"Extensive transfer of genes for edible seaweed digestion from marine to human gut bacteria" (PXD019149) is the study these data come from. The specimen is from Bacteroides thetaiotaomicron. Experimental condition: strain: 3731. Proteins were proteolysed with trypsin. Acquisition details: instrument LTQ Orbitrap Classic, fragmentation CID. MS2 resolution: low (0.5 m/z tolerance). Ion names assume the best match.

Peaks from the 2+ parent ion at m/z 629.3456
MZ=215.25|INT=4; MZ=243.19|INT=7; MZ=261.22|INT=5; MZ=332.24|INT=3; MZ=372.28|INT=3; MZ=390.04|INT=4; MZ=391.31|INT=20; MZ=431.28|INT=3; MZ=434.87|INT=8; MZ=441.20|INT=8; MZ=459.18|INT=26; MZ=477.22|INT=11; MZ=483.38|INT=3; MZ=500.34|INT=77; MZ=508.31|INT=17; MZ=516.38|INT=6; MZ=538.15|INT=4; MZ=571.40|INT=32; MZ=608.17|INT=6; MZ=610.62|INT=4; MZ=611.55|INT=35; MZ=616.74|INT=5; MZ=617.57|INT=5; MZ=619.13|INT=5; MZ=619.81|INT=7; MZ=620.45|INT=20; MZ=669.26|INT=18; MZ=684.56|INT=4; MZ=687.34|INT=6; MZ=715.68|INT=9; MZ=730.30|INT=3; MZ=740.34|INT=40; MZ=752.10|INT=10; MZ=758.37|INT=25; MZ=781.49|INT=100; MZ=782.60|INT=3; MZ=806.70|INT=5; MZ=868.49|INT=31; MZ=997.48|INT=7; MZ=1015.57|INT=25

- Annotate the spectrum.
  261.22: y2 +NK; 332.24: y3 +A; 500.34: y5 +PA; 571.40: y6 +A; 684.56: y7 +L; 781.49: y8 +P; 391.31: y8^2; 868.49: y9 +S; 434.87: y9^2; 1015.57: y10 +F; 508.31: y10^2; 477.22: b4; 687.34: b6 +PL; 758.37: b7 +A; 483.38: y5-NH3; 372.28: b3-H2O; 459.18: b4-H2O; 669.26: b6-H2O; 740.34: b7-H2O; 215.25: a2; 620.45: prec-H2O^2; 782.60: y8+i

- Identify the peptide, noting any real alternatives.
  EIFSPLAPAANK
Confidence: 0.99